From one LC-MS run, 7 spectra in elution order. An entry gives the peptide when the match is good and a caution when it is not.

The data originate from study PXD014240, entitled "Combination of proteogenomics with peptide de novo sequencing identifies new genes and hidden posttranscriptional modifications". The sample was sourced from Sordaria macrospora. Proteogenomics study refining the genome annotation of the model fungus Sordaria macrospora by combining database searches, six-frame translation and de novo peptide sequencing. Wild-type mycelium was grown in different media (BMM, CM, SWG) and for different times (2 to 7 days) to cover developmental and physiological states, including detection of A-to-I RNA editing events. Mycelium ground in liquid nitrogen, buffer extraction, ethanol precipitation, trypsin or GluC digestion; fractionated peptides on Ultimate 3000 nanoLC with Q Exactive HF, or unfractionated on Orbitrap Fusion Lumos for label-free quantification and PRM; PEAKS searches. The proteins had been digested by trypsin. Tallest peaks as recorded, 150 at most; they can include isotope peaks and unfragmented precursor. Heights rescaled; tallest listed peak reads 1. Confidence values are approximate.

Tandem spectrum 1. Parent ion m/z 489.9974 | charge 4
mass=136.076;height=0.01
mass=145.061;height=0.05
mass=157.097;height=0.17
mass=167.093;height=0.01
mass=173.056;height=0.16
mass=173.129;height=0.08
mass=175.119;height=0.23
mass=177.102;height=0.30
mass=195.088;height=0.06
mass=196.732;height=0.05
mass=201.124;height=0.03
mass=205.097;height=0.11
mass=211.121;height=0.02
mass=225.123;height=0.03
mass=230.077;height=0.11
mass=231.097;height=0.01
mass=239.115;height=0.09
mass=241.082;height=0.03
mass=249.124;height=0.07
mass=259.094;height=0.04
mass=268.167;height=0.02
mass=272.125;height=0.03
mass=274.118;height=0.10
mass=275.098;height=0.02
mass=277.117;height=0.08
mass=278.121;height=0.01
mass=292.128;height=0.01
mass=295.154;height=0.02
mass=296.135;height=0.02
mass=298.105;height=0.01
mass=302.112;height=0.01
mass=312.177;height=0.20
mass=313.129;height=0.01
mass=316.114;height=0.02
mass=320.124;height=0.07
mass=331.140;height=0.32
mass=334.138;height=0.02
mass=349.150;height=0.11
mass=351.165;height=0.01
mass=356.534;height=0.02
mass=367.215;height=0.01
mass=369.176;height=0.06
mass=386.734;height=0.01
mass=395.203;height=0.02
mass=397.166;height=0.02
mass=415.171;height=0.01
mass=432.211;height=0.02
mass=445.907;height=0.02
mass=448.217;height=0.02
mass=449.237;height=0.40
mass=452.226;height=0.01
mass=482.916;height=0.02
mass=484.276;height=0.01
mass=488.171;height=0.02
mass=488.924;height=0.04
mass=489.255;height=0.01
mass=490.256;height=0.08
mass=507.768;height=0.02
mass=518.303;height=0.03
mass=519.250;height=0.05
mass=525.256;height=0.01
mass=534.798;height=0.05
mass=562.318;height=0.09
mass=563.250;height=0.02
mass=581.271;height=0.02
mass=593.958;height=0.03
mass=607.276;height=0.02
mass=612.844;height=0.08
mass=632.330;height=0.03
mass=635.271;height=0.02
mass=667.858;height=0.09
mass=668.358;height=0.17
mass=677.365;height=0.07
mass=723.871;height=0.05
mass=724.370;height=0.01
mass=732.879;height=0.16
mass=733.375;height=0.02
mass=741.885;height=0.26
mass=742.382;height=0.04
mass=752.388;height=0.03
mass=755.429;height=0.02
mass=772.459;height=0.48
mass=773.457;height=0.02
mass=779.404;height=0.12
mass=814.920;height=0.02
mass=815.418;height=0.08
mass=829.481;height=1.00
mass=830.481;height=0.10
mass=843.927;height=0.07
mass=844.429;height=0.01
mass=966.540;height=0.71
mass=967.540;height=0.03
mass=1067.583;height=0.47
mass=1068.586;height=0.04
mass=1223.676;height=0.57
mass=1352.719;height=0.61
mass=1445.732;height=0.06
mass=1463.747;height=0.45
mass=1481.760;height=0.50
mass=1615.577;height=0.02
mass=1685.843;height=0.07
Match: VGN[Deamidated]GFEEGVTHGPLIHHR
Certainty: 0.90
Precursor mass error: +0.1 ppm | Intensity explained: 77%
Annotation:
175.119	y1
312.177	y2
449.237	y3
225.123	y3²⁺
562.318	y4
772.459	y6
386.734	y6²⁺
829.481	y7
966.540	y8
1067.583	y9
356.534	y9³⁺
1223.676	y11
1352.719	y12
1481.760	y13
814.920	y14²⁺
1685.843	y15
157.097	b2
272.125	b3
295.154	y2-NH3
432.211	y3-NH3
755.429	y6-NH3
667.858	y12-H2O²⁺
1463.747	y13-H2O
732.879	y13-NH3²⁺
145.061	internal GN[Deamidated]-CO
167.093	internal HG-CO
173.056	internal GN[Deamidated]
173.129	internal VT-CO
177.102	internal GF-CO
195.088	internal HG
201.124	internal VT
205.097	internal GF
211.121	internal TH-CO
230.077	internal GN[Deamidated]G
231.097	internal EE-CO
239.115	internal TH
241.082	internal EE-H2O
249.124	internal FE-CO
259.094	internal EE
268.167	internal GPL
277.117	internal FE
296.135	internal THG
298.105	internal EEG-H2O
316.114	internal EEG
320.124	internal N[Deamidated]GF
334.138	internal GFE
395.203	internal GVTH
278.121	internal FE+i
733.375	y13-NH3²⁺+i
773.457	y6+i
830.481	y7+i
967.540	y8+i
1068.586	y9+i

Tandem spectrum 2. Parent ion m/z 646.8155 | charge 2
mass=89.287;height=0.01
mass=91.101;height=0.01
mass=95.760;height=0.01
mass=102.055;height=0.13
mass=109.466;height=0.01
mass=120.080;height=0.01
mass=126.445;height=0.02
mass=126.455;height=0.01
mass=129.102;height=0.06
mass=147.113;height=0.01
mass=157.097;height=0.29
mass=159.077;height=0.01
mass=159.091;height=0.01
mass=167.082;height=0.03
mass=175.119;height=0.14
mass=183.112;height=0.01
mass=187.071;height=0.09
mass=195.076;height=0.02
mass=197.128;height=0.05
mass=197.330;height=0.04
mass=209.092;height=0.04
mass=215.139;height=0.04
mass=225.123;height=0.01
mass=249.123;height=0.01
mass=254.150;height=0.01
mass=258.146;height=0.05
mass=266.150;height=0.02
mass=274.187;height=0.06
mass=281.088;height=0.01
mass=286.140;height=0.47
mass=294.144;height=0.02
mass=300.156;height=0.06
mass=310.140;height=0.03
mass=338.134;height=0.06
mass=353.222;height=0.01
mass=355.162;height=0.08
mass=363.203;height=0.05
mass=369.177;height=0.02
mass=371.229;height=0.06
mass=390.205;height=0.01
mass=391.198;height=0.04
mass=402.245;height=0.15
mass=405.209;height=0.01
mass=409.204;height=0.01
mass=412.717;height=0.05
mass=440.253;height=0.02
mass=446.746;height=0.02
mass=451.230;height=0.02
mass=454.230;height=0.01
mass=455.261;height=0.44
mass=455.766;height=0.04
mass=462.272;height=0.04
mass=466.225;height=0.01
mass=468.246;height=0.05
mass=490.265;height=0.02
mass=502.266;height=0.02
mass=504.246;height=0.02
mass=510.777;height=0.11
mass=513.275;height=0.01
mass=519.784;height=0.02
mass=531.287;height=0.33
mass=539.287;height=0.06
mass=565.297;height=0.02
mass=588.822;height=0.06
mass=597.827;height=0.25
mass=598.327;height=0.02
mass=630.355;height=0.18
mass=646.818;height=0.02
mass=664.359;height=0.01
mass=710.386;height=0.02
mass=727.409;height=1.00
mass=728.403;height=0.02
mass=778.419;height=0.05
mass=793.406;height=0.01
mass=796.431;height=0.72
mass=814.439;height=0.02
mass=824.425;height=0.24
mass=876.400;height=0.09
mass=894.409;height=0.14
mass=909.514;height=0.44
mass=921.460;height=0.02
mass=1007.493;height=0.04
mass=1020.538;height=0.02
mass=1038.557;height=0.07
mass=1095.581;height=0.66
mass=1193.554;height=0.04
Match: VGEIS[Phospho]PVEQVR
Certainty: 0.99
Precursor mass error: -0.7 ppm | Intensity explained: 81%
Annotation:
175.119	y1
274.187	y2
402.245	y3
531.287	y4
630.355	y5
727.409	y6
894.409	y7
1007.493	y8
504.246	y8²⁺
1193.554	y10
157.097	b2
286.140	b3
513.275	y4-H2O
710.386	y6-NH3
796.431	y7-H3PO4
876.400	y7-H2O
909.514	y8-H3PO4
455.261	y8-H3PO4²⁺
1038.557	y9-H3PO4
519.784	y9-H3PO4²⁺
1095.581	y10-H3PO4
468.246	b5-H3PO4
565.297	b6-H3PO4
793.406	b8-H3PO4
921.460	b9-H3PO4
1020.538	b10-H3PO4
129.102	a2
258.146	a3
597.827	precursor-H3PO4²⁺
646.818	precursor²⁺
159.077	internal GE-CO
187.071	internal GE
197.128	internal PV
281.088	internal IS[Phospho]
300.156	internal GEI
454.230	internal PVEQ
102.055	E immonium
455.766	y8-H3PO4²⁺+i
598.327	precursor-H3PO4²⁺+i

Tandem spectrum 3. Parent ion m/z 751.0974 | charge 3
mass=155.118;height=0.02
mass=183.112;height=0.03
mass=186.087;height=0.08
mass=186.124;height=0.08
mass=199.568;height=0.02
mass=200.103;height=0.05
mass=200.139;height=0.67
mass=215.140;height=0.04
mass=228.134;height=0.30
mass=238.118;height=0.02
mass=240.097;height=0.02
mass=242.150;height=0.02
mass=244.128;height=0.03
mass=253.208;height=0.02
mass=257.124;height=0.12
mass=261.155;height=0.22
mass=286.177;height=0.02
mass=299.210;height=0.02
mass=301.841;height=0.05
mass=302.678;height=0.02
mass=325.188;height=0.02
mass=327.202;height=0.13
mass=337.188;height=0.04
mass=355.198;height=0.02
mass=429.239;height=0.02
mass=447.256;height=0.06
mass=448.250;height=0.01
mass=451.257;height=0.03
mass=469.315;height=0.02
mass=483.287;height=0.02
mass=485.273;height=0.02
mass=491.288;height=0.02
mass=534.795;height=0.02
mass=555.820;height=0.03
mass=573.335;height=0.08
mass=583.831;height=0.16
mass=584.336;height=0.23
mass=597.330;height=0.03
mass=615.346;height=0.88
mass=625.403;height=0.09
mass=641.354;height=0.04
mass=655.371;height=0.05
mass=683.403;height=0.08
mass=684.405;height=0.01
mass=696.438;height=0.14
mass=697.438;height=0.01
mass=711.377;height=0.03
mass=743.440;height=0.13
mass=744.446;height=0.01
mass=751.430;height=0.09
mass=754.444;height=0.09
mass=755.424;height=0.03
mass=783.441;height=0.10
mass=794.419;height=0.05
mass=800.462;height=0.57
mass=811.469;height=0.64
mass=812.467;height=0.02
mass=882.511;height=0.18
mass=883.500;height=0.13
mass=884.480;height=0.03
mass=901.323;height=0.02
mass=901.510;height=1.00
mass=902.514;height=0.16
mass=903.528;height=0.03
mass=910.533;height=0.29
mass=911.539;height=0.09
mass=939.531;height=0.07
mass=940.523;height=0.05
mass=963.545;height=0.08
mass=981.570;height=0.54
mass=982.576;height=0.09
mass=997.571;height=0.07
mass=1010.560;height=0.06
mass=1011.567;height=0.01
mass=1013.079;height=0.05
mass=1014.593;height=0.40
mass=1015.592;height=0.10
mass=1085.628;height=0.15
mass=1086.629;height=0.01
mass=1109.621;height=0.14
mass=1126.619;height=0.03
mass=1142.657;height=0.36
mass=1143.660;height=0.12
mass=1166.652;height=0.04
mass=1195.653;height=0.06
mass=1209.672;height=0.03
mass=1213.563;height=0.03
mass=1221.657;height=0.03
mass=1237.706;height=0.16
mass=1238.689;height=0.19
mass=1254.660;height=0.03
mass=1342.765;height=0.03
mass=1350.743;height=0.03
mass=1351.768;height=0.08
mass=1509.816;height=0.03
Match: NIVGK[Methyl]VADVAQGAITGKPASVNK
Certainty: 0.85
Precursor mass error: +0.4 ppm | Intensity explained: 77%
Annotation:
261.155	y2
447.256	y4
615.346	y6
743.440	y7
800.462	y8
901.510	y9
451.257	y9²⁺
1014.593	y10
1085.628	y11
1142.657	y12
228.134	b2
327.202	b3
625.403	b6
696.438	b7
811.469	b8
910.533	b9
981.570	b10
491.288	b10²⁺
1109.621	b11
1166.652	b12
583.831	b12²⁺
244.128	y2-NH3
597.330	y6-H2O
783.441	y8-NH3
883.500	y9-H2O
884.480	y9-NH3
997.571	y10-NH3
200.139	a2
299.210	a3
186.087	internal QG
186.124	internal GK
200.103	internal AQ
215.140	internal IT
242.150	internal GAI
257.124	internal AQG
286.177	internal AIT
355.198	internal PASV
697.438	b7+i
744.446	y7+i
812.467	b8+i
902.514	y9+i
911.539	b9+i
982.576	b10+i
1015.592	y10+i
1086.629	y11+i
1143.660	y12+i

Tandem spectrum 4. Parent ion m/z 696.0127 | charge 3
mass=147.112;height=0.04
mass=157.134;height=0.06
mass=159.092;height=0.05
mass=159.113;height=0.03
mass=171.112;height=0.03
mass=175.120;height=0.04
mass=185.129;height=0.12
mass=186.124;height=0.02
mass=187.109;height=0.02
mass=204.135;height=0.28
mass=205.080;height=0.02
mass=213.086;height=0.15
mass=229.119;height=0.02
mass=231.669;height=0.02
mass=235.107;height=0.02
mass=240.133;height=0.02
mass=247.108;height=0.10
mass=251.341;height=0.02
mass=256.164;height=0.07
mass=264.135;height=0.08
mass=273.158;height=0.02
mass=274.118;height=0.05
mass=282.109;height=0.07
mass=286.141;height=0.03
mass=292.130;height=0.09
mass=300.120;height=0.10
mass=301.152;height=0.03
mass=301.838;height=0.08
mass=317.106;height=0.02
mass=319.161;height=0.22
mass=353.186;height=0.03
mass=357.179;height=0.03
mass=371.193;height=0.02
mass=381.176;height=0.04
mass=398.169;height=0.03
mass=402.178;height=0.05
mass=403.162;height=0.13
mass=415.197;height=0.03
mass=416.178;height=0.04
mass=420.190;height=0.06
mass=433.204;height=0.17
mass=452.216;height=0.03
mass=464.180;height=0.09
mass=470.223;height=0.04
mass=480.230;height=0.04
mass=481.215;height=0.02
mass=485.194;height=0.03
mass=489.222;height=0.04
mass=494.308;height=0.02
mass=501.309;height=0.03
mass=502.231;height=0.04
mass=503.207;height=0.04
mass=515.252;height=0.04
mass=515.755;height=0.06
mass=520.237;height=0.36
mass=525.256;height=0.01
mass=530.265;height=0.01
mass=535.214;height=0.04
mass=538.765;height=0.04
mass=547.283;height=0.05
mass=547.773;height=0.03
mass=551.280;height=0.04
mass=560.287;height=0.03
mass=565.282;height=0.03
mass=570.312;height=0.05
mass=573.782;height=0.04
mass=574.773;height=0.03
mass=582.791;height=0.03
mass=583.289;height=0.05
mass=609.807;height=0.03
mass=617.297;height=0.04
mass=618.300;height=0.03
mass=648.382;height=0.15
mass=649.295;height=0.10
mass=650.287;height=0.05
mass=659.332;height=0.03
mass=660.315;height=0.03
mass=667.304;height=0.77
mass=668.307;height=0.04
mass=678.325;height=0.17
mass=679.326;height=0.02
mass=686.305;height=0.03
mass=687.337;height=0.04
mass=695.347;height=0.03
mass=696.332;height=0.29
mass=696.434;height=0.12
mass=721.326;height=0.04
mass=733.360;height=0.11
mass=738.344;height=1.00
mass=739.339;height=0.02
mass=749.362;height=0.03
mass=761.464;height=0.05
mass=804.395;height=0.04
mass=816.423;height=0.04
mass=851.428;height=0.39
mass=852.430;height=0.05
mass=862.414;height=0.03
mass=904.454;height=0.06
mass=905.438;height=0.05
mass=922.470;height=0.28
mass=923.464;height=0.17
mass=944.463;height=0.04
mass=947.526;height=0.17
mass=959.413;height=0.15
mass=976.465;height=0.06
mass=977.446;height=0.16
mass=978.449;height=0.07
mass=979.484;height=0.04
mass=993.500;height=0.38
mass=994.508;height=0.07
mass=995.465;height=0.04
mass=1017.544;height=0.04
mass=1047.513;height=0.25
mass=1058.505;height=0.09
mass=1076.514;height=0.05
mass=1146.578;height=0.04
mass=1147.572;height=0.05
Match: QYQKFPDSVAALAFSNN[Deamidated]GK
Certainty: 0.99
Precursor mass error: -0.2 ppm | Intensity explained: 67%
Annotation:
147.112	y1
204.135	y2
319.161	y3
433.204	y4
520.237	y5
667.304	y6
738.344	y7
851.428	y8
922.470	y9
993.500	y10
979.484	y18²⁺
292.130	b2
420.190	b3
582.791	b10²⁺
186.124	y2-H2O
187.109	y2-NH3
301.152	y3-H2O
415.197	y4-H2O
416.178	y4-NH3
502.231	y5-H2O
503.207	y5-NH3
649.295	y6-H2O
650.287	y6-NH3
721.326	y7-NH3
904.454	y9-H2O
905.438	y9-NH3
687.337	y14-H2O²⁺
274.118	b2-H2O
402.178	b3-H2O
403.162	b3-NH3
530.265	b4-H2O
678.325	b5-NH3
976.465	b8-H2O
977.446	b8-NH3
489.222	b8-NH3²⁺
1076.514	b9-NH3
538.765	b9-NH3²⁺
1146.578	b10-H2O
573.782	b10-H2O²⁺
264.135	a2
157.134	internal AL-CO
171.112	internal VA
185.129	internal AL
213.086	internal PD
235.107	internal FS
256.164	internal AAL
282.109	internal PDS-H2O
300.120	internal PDS
464.180	internal FSNN[Deamidated]
470.223	internal PDSVA
668.307	y6+i
679.326	b5-NH3+i
852.430	y8+i
978.449	b8-NH3+i
994.508	y10+i
1147.572	b10-H2O+i

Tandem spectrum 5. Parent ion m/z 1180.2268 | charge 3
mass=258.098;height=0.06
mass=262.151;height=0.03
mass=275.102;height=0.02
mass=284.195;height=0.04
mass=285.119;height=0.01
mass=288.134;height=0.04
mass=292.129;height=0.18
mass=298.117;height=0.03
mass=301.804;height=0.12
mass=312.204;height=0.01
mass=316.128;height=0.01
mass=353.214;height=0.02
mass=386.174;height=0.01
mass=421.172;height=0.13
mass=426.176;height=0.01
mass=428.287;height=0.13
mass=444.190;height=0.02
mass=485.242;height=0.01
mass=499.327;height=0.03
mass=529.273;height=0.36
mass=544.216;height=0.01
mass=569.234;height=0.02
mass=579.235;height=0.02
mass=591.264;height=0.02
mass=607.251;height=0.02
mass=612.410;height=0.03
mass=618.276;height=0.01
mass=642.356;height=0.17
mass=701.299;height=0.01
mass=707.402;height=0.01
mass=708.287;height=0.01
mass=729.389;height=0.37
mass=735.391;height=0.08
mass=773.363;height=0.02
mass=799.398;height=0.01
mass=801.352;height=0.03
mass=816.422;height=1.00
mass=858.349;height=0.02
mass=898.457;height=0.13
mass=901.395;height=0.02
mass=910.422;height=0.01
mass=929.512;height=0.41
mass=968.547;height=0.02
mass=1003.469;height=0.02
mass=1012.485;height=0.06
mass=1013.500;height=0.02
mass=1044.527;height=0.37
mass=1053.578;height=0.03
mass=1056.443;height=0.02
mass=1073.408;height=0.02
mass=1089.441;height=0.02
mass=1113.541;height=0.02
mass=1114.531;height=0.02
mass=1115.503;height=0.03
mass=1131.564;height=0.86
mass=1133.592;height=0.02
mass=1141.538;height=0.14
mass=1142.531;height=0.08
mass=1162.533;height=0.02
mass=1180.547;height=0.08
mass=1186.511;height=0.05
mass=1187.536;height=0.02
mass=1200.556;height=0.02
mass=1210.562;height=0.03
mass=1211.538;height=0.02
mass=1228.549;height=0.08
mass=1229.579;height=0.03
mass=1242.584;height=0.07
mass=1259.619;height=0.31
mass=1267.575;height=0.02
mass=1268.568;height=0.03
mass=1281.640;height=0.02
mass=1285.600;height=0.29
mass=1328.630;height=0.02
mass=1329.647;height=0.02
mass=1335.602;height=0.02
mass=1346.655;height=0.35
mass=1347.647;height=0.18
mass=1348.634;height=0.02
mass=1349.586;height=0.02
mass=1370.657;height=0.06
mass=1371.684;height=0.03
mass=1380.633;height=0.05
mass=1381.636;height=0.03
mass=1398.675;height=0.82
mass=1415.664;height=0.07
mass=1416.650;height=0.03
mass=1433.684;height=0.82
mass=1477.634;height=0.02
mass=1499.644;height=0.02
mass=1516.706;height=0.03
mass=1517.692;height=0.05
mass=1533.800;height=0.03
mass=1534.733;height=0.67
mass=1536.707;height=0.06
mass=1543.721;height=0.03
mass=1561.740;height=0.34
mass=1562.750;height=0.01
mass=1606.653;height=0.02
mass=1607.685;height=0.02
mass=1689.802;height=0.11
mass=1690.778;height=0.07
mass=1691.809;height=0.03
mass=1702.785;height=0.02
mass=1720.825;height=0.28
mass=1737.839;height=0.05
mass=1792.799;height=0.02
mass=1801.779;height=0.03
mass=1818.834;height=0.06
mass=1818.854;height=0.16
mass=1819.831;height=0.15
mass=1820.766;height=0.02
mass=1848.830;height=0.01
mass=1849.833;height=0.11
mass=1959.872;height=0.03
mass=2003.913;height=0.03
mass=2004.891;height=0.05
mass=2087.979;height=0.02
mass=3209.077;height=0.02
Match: VIAWQHYNESGIYQEWTSSQSDISSID[Dehydrated]GLSR
Certainty: 0.85
Precursor mass error: +4.2 ppm | Intensity explained: 81%
Annotation:
262.151	y2
529.273	y5
642.356	y6
729.389	y7
816.422	y8
929.512	y9
1044.527	y10
1131.564	y11
1259.619	y12
1346.655	y13
1433.684	y14
1534.733	y15
1720.825	y16
1849.833	y17
284.195	b3
735.391	b6
898.457	b7
1012.485	b8
1141.538	b9
1285.600	b11
1398.675	b12
1561.740	b13
1689.802	b14
1818.854	b15
799.398	y8-NH3
1113.541	y11-H2O
1242.584	y12-NH3
1328.630	y13-H2O
1329.647	y13-NH3
1415.664	y14-H2O
1416.650	y14-NH3
1516.706	y15-H2O
1517.692	y15-NH3
1702.785	y16-H2O
1210.562	b10-H2O
1211.538	b10-NH3
1267.575	b11-H2O
1268.568	b11-NH3
1543.721	b13-H2O
2087.979	b17-H2O
707.402	a6
288.134	internal WT
292.129	internal YQ
298.117	internal EW-H2O
316.128	internal EW
421.172	internal YQE
426.176	internal QEW-H2O
444.190	internal QEW
544.216	internal HYNE
607.251	internal YQEW
1347.647	y13+i
1562.750	b13+i

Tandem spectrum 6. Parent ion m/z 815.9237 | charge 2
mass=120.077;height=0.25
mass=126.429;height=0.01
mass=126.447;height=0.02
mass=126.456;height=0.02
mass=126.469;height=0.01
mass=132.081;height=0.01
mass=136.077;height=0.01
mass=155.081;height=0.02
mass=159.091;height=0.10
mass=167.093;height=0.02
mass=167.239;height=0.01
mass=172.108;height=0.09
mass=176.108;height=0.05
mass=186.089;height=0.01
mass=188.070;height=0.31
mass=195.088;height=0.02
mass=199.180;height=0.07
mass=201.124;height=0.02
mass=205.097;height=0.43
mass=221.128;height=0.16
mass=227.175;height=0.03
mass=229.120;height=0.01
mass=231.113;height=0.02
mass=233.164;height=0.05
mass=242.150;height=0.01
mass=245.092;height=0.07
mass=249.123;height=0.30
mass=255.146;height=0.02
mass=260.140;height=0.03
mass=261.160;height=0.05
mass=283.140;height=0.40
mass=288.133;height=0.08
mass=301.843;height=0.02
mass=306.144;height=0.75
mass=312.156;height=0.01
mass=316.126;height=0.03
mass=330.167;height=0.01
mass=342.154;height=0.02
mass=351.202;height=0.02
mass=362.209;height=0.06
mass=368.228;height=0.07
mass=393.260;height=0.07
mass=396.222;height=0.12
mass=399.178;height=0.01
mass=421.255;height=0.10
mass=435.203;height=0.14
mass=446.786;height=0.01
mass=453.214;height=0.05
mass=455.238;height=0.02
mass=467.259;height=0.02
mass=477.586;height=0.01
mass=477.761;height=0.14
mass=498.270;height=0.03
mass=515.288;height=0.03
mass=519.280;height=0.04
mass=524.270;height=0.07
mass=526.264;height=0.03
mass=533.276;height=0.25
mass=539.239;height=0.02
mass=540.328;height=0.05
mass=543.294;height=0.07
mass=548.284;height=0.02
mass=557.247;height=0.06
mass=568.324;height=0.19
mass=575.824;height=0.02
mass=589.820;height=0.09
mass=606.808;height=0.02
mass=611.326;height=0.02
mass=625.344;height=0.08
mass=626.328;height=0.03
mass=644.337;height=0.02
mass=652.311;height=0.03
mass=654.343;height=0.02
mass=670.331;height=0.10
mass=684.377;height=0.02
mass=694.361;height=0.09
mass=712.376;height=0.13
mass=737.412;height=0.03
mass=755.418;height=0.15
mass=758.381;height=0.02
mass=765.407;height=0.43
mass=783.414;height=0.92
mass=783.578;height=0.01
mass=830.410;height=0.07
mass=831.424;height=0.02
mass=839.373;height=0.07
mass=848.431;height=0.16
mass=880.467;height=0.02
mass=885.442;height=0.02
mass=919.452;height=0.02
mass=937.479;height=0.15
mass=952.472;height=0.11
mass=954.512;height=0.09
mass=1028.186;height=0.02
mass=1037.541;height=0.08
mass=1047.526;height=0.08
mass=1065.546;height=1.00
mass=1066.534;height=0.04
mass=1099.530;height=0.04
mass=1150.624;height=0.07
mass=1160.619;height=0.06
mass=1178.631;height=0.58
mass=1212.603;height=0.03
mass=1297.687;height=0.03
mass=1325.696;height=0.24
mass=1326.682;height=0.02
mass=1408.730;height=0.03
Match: LLGHFGSAPGQIFTW
Certainty: 0.99
Precursor mass error: +1.5 ppm | Intensity explained: 76%
Annotation:
205.097	y1
306.144	y2
453.214	y3
694.361	y5
848.431	y7
227.175	b2
421.255	b4
568.324	b5
625.344	b6
712.376	b7
783.414	b8
880.467	b9
937.479	b10
1065.546	b11
533.276	b11²⁺
1178.631	b12
589.820	b12²⁺
1325.696	b13
288.133	y2-H2O
435.203	y3-H2O
548.284	y4-H2O
765.407	b8-H2O
1047.526	b11-H2O
524.270	b11-H2O²⁺
1160.619	b12-H2O
654.343	b13-H2O²⁺
1408.730	b14-H2O
199.180	a2
393.260	a4
540.328	a5
684.377	a7
755.418	a8
155.081	internal PG
167.093	internal GH-CO
195.088	internal GH
221.128	internal FT-CO
231.113	internal FT-H2O
233.164	internal IF-CO
242.150	internal QI
249.123	internal FT
261.160	internal IF
283.140	internal PGQ
342.154	internal GHF
362.209	internal IFT
396.222	internal PGQI
399.178	internal GHFG
455.238	internal LGHF
543.294	internal PGQIF
644.337	internal PGQIFT
159.091	W immonium

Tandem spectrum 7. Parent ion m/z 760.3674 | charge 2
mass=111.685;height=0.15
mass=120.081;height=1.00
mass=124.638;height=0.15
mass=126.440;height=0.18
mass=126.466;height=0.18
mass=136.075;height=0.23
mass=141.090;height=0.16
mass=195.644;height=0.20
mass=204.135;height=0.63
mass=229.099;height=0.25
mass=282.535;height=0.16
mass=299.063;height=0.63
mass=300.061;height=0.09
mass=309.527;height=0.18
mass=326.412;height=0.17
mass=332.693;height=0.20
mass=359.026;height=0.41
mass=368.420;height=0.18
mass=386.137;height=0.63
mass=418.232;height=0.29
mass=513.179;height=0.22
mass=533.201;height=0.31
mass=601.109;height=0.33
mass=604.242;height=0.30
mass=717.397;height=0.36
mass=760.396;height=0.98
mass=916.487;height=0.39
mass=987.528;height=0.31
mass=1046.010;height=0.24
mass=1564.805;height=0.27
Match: C[Pyro-carbamidomethyl]IEFAAQWLDVGK
Certainty: 0.70
Annotation:
204.135	y2
418.232	y4
717.397	y6
916.487	y8
987.528	y9
386.137	b3
533.201	b4
604.242	b5
229.099	a2
120.081	F immonium